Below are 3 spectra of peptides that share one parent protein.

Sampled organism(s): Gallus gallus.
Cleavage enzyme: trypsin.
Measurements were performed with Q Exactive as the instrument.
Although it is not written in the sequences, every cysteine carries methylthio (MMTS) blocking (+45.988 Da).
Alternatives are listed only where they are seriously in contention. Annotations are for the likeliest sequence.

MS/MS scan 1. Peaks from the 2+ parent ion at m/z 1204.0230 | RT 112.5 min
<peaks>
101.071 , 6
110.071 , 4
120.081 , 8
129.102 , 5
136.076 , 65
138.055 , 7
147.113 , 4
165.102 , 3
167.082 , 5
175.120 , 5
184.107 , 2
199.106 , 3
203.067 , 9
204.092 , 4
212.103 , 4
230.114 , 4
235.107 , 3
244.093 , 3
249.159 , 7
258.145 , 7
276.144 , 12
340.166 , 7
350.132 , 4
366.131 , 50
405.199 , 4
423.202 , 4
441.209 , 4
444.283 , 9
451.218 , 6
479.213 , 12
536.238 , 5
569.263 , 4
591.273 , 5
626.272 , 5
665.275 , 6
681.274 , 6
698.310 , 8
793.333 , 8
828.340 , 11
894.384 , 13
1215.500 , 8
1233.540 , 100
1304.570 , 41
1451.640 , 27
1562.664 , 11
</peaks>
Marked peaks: 147.113 [y1 +K] | 405.199 [y3 +EE] | 536.238 [y4 +M] | 665.275 [y5 +E] | 793.333 [y6 +Q] | 894.384 [y7 +T] | 1233.540 [y10 +PNQ] | 1304.570 [y11 +A] | 1451.640 [y12 +F] | 203.067 [b2 +SD] | 366.131 [b3 +Y] | 479.213 [b4 +I] | 681.274 [b6 +SD] | 828.340 [b7 +F] | 129.102 [y1-18] | 258.145 [y2-18] | 1562.664 [y13-17] | 451.218 [a4] | 184.107 [internal PN-28] | 212.103 [internal PN] | 230.114 [internal QT] | 350.132 [internal SDF] | 423.202 [internal FQF] | 441.209 [internal PNQT] | 569.263 [internal PNQTQ] | 698.310 [internal PNQTQE] | 101.071 [Q immonium] | 120.081 [F immonium] | 136.076 [Y immonium]
ID: SDYISDFQFAPNQTQEMEEK
Probability: 99%
Also possible: n/a

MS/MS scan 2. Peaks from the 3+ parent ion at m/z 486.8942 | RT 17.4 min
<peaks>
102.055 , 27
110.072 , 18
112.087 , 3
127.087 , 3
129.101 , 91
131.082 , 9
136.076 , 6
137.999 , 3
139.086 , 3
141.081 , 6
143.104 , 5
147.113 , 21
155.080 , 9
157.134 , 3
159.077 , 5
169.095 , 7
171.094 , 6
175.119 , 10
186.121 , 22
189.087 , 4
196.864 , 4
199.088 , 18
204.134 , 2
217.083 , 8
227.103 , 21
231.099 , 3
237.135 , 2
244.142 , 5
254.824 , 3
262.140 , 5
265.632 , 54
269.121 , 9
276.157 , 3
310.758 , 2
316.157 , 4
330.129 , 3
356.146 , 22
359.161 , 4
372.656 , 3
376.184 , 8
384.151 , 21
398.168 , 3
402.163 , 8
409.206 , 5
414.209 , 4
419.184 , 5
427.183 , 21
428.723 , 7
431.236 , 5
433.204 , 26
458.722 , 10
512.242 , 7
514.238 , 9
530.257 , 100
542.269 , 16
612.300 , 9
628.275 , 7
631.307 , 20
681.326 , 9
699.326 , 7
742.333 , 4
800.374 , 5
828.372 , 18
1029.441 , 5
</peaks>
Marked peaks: 147.113 [y1 +K] | 262.140 [y2 +D] | 376.184 [y3 +N] | 433.204 [y4 +G] | 530.257 [y5 +P] | 265.632 [y5^2+] | 631.307 [y6 +T] | 316.157 [y6^2+] | 186.121 [b2 +GK] | 612.300 [b6] | 699.326 [b7 +S] | 828.372 [b8 +E] | 129.101 [y1-18] | 359.161 [y3-17] | 512.242 [y5-18] | 742.333 [y7-18] | 1029.441 [y10-18] | 628.275 [y12-18^2+] | 169.095 [b2-17] | 681.326 [b7-18] | 800.374 [a8] | 127.087 [internal PG-28] | 131.082 [internal AS-28] | 155.080 [internal PG] | 159.077 [internal AS] | 189.087 [internal SE-28] | 217.083 [internal SE] | 227.103 [internal PE] | 231.099 [internal ET] | 330.129 [internal EEA] | 356.146 [internal PEE] | 384.151 [internal PGND] | 427.183 [internal PEEA] | 102.055 [E immonium]
ID: GKPEEASETPGNDK
Probability: 99%
Also possible: n/a

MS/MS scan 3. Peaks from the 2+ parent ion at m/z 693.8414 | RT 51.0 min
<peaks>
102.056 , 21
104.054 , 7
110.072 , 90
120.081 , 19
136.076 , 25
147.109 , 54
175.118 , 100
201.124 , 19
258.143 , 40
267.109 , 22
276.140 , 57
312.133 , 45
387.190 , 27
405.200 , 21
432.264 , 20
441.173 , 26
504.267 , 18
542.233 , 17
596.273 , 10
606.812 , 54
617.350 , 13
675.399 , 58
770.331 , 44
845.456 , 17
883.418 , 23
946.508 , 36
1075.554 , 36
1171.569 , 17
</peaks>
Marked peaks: 405.200 [y3 +EEK] | 504.267 [y4 +V] | 617.350 [y5 +I] | 845.456 [y7 +LD] | 946.508 [y8 +T] | 1075.554 [y9 +E] | 606.812 [y10^2+ +H] | 312.133 [b3 +SSH] | 441.173 [b4 +E] | 770.331 [b7 +TLD] | 883.418 [b8 +I] | 258.143 [y2-18] | 387.190 [y3-18] | 267.109 [internal HE] | 102.056 [E immonium] | 110.072 [H immonium]
ID: SSHETLDIVEEK
Probability: 99%
Also possible: n/a

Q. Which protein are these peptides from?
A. Erythrocyte membrane protein band 4.1 like 2 (EPB41L2, A0A8V0XPT4).

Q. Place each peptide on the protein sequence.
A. GKPEEASETPGNDK (25-38), SDYISDFQFAPNQTQEMEEK (336-355), SSHETLDIVEEK (889-900).

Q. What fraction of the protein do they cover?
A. The coverage comes to 46 of 1210 residues, or 4%.